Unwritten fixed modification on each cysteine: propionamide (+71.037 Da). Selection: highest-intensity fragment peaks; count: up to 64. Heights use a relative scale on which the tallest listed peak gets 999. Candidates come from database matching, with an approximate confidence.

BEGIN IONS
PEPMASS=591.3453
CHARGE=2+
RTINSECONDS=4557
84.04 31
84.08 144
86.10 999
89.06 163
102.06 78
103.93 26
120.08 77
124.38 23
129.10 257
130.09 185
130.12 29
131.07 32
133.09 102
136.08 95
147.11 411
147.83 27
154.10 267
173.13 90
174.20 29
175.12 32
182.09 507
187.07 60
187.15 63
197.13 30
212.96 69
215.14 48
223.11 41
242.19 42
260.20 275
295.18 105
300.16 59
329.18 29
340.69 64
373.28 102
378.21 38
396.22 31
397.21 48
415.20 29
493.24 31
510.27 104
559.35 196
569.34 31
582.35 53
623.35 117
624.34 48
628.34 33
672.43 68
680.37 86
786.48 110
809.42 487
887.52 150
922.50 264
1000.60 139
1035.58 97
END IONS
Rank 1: unidentified

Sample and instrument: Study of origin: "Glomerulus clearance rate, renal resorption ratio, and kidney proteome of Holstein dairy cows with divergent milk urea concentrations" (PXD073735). The sample was prepared from Bos taurus. Experimental condition: strain: German Holstein; material: kidney cortex and medulla; medium: total mixed ration, 15% crude protein. Proteins were proteolysed with trypsin. The peptides were measured on Q Exactive HF.